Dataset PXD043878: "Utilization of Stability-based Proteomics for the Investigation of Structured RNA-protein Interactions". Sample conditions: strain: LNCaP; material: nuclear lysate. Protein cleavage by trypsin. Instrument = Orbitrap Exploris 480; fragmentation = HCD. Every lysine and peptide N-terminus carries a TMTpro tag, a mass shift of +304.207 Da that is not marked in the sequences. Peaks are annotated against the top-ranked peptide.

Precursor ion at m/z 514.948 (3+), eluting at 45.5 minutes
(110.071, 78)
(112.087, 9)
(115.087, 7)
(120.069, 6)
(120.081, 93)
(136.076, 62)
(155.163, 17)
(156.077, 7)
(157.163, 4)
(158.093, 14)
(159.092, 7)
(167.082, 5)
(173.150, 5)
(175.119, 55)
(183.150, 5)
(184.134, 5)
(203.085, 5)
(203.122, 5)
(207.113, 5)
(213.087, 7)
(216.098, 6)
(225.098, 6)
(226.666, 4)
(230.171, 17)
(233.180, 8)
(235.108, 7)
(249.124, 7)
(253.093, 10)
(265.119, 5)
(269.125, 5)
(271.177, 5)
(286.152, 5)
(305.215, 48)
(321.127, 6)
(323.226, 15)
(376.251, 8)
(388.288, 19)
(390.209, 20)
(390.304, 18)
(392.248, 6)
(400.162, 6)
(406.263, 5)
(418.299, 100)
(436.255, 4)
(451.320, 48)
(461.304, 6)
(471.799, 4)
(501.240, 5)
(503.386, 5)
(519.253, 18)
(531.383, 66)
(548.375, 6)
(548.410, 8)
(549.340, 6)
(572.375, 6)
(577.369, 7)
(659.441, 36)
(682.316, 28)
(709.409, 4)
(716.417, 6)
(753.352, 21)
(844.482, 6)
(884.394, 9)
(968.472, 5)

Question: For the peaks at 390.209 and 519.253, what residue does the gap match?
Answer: The interval measures 129.044 and matches glutamate (E), residue mass 129.043.

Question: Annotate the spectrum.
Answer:
y1: 175.119
y3: 390.209
y4: 519.253
y5: 682.316
y6: 753.352
y7: 884.394
b1: 418.299
b2: 531.383
b3: 659.441
y1-NH3: 158.093
y2-NH3: 286.152
y4-H2O: 501.240
a1: 390.304
a2: 503.386
internal-MA: 203.085
internal-AY-CO: 207.113
internal-SQ: 216.098
internal-AY: 235.108
imm(R-NH3): 112.087
imm(Y): 136.076
whole tag: 305.215

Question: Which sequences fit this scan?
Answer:
1. LIQMAYESQR [firm]

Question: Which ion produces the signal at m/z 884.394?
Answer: That's y7 at m/z 884.394, in other words the last 7 residues (MAYESQR), charge 1+.

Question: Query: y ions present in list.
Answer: y1, y3, y4, y5, y6 and y7.

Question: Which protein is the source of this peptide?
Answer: E3 ubiquitin-protein ligase LRSAM1 (LRSAM1, Q6UWE0), residues 401 to 410.